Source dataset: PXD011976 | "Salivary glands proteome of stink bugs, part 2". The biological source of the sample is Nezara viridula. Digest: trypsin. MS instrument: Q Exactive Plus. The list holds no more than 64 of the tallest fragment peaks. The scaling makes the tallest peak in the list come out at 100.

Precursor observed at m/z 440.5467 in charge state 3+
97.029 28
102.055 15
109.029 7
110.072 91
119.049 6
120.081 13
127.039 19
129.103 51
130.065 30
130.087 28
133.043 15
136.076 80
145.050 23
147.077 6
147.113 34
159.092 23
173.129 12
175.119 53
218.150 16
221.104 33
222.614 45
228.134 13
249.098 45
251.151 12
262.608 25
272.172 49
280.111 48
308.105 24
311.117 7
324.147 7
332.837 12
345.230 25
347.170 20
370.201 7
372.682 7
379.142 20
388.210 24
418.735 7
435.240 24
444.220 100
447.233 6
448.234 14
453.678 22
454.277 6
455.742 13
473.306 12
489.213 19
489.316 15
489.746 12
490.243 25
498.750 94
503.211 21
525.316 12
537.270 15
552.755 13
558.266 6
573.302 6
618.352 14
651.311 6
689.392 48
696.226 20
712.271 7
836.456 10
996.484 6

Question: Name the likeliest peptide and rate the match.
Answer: LHHWSTNPGDR
Assignment confidence: 0.99
Close rivals: nothing close

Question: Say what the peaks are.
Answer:
- imm. H, 110.072
- imm. W, 159.092
- y1, 175.119
- y4^2, 222.614
- b2, 251.151
- y3, 347.170
- b3-H2O, 370.201
- b6-H2O^2, 372.682
- b3, 388.210
- y4, 444.220
- internal WSTN, 489.213
- y5, 558.266

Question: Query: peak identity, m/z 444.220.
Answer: The identity of the m/z 444.220 peak is y4: the last 4 residues (PGDR), charge 1+.

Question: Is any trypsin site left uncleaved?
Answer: There are none.